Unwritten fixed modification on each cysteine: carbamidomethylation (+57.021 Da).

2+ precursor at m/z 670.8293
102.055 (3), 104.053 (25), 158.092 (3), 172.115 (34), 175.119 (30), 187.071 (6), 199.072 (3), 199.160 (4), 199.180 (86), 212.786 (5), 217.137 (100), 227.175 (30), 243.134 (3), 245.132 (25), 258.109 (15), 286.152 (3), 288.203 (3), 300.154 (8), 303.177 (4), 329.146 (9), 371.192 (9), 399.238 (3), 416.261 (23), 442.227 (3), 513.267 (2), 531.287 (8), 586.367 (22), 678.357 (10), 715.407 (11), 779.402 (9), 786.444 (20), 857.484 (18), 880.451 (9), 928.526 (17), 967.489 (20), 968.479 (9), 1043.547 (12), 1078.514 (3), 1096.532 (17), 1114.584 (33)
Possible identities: {"MLESTTFDQIR": "50%", "MLESTTFDQLR": "50%"}
The I/L forms fit the peaks equally well.
Precursor neutral mass: 1339.644 Da
Interpreted peaks, taking the likeliest candidate: immonium E (102.055); immonium M (104.053); y1-NH3 (158.092); y1 (175.119); a2 (217.137); LE internal (243.134); b2 (245.132); y2 (288.203); y3-NH3 (399.238); y3 (416.261); y4 (531.287); y5 (678.357); y6 (779.402); y7 (880.451); y8 (967.489); y9-H2O (1078.514); y9 (1096.532)
Further peaks fit a co-eluting peptide: IIADAAAEGLIQR (2+), giving b2 (227.175); y2 (303.177); y5 (586.367); y6 (715.407); y7 (786.444); y8 (857.484); y9 (928.526); y10 (1043.547); y11 (1114.584)

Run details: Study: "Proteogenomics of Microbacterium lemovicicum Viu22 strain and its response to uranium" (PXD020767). Sample species: Microbacterium sp. LEw-1055. The sample: strain: Viu22. Proteins were subjected to digestion with trypsin. MS/MS acquired on Q Exactive HF.